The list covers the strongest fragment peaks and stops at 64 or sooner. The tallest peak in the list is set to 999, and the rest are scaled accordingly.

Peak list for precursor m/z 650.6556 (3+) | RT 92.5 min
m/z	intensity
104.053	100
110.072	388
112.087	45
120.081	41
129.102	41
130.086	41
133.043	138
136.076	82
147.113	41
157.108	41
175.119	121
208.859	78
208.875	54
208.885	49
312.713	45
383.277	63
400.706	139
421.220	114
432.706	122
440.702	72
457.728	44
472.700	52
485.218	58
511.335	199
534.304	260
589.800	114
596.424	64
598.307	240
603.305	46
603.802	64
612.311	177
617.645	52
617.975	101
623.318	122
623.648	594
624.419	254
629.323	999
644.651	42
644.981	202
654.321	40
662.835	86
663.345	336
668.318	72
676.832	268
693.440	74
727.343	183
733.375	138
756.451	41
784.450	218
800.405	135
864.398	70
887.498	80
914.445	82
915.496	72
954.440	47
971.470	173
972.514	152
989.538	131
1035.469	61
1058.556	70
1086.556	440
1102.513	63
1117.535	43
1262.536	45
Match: RILQLC(cam)MGNHELYM(ox)R
Certainty: 0.99
Other contenders: n/a
Mods: carbamidomethylation on C6 and oxidation on M14 | Formula: C82H136N26O23S3 | Error: +0.8 ppm | Bond coverage: 11 of 14 | Protein match: Ezrin (EZR, P15311) | Protein positions: 279-293 | Neutral mass: 1948.945 Da | Residues whose order the peaks leave open: R1-L3, Y13-M14
Annotation: 104.053 [M immonium], 110.072 [H immonium], 112.087 [R-NH3 immonium], 133.043 [C(cam) immonium], 136.076 [Y immonium], 157.108 [y1-H2O], 175.119 [y1], 312.713 [b5^2+], 383.277 [b3], 400.706 [y6-CH4SO^2+], 421.220 [y3-CH4SO], 432.706 [y6^2+], 485.218 [y3], 511.335 [b4], 534.304 [y4-CH4SO], 596.424 [a5], 598.307 [y4], 603.305 [b10-H2O^2+], 603.802 [b10-NH3^2+], 612.311 [b10^2+], 624.419 [b5], 629.323 [precursor-CH4SO^3+], 644.651 [precursor-H2O^3+], 644.981 [precursor-NH3^3+], 663.345 [y5-CH4SO], 668.318 [b11-NH3^2+], 676.832 [b11^2+], 727.343 [y5], 733.375 [b12^2+], 756.451 [a6], 784.450 [b6], 800.405 [y6-CH4SO], 864.398 [y6], 887.498 [a7], 914.445 [y7-CH4SO], 915.496 [b7], 971.470 [y8-CH4SO], 972.514 [b8], 1035.469 [y8], 1058.556 [a9], 1086.556 [b9], 1102.513 [y9-CH4SO], 1262.536 [y10-CH4SO]

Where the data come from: The sample was obtained from Homo sapiens. Sample conditions: material: stimulated saliva; extract: LysC and trypsin digest; method: nano-LC C18 reversed phase, Q Exactive HF, top12 DDA HCD. Proteins were cut into peptides with trypsin. Ions fragmented via HCD.